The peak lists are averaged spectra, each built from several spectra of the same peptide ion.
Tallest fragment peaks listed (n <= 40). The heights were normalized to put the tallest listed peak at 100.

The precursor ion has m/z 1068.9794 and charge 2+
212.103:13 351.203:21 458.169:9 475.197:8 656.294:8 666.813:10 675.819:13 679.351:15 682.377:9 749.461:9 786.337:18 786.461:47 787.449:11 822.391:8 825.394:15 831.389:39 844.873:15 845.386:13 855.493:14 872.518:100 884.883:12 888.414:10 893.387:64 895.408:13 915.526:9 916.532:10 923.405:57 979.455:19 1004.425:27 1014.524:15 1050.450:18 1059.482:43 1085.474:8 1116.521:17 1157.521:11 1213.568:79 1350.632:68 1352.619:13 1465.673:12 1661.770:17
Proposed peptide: GTAMN[Deamidated]PVDHPHGGGEGRN[Deamidated]FGK
How sure: strong, 90%
Modified residues: deamidation on N5 and deamidation on N18
Theoretical neutral mass: 2135.9443 Da
Backbone bonds with an ion: 8 of 20
From protein: Large ribosomal subunit protein uL2 (rplB, P60422)
Matched peaks: 212.10 is b3-H2O, 351.20 is y3, 458.17 is b5-H2O, 666.81 is y13-H2O++, 675.82 is y13++, 679.35 is y6, 822.39 is y16-H2O++, 831.39 is y16++, 884.88 is b18-H2O++, 979.46 is y10, 1004.43 is b10-NH3, 1116.52 is y11, 1213.57 is y12, 1350.63 is y13, 1465.67 is y14, 1661.77 is y16

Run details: The sample was obtained from Escherichia coli. How were the ions fragmented? By HCD.